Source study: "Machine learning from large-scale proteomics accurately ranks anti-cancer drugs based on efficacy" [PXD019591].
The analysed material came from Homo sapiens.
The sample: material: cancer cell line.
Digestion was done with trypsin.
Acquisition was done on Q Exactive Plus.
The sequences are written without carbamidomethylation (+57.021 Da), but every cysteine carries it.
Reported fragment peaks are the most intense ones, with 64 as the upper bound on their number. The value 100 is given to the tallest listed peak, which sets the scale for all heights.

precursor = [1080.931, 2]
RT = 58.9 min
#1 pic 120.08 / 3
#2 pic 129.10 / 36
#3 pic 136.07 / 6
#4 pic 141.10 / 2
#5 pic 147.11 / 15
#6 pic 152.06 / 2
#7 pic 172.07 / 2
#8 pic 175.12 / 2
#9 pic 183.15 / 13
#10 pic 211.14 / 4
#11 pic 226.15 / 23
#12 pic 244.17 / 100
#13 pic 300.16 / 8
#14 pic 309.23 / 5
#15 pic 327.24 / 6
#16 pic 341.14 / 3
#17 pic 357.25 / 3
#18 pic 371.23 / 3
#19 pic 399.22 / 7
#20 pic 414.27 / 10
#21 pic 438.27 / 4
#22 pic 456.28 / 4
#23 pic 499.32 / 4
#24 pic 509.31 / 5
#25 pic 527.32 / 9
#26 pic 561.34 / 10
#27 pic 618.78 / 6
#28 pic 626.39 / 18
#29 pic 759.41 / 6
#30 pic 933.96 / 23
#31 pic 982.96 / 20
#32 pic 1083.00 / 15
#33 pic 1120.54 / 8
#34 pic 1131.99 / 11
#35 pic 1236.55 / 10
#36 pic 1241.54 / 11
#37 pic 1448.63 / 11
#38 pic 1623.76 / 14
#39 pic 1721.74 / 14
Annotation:
244.17,y2
129.10,y1-H2O
226.15,y2-H2O
626.39,b6
147.11,y1
414.27,y4
561.34,y5
527.32,b5
300.16,internal-VEA
399.22,internal-VVEA
327.24,b3
759.41,y7-H3PO4
509.31,b5-H2O
309.23,b3-H2O
456.28,b4
499.32,a5
211.14,b2-NH3
438.27,b4-H2O
357.25,y3
120.08,F immonium
Best match: KVVEAVNS(ph)DS(ph)DS(ph)EFGIPK
Estimated confidence: 95%
Mods: phosphorylation on S8, phosphorylation on S10 and phosphorylation on S12; Molecular formula: C83H136N21O40P3; Monoisotopic mass: 2159.8466 Da; Explained intensity: 61%; Backbone bonds with an ion: 9 of 17; From protein: DNA topoisomerase 2-beta (TOP2B, Q02880); Precursor neutral mass: 2159.847 Da; Residues the ladder does not order: K1-V3, N7-E13